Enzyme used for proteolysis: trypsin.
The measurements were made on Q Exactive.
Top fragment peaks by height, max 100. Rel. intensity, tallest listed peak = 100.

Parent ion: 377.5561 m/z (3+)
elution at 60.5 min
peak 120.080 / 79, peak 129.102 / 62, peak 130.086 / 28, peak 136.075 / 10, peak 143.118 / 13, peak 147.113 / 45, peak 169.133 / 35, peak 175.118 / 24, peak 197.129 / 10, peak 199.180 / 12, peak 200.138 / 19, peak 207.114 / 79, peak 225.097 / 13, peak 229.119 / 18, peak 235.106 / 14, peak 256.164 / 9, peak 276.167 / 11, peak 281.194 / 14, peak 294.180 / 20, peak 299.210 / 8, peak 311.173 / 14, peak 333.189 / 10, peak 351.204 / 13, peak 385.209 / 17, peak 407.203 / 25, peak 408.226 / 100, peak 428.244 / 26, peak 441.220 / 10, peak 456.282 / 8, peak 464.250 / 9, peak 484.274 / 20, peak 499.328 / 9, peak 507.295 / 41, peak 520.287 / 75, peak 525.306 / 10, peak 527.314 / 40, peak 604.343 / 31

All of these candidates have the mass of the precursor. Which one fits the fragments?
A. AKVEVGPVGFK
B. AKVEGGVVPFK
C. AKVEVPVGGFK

Candidate C, AKVEVPVGGFK. The b and y ion matches total 8 for A, 5 for B and 10 for C.

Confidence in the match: very high
Annotated peaks: y(4) at 408.226 | immonium F at 120.080 | y(1)-H2O at 129.102 | y(1) at 147.113 | y(5) at 507.295 | b(5) at 527.314 | internal-VP-CO at 169.133 | y(6) at 604.343 | y(1)-NH3 at 130.086 | b(4) at 428.244 | y(2) at 294.180 | b(10)-NH3++ at 484.274 | b(2) at 200.138 | internal-VE at 229.119 | internal-PVGG at 311.173 | b(3)-H2O at 281.194 | y(3) at 351.204 | y(3)-H2O at 333.189 | internal-VP at 197.129 | internal-KVEV at 456.282 | b(3) at 299.210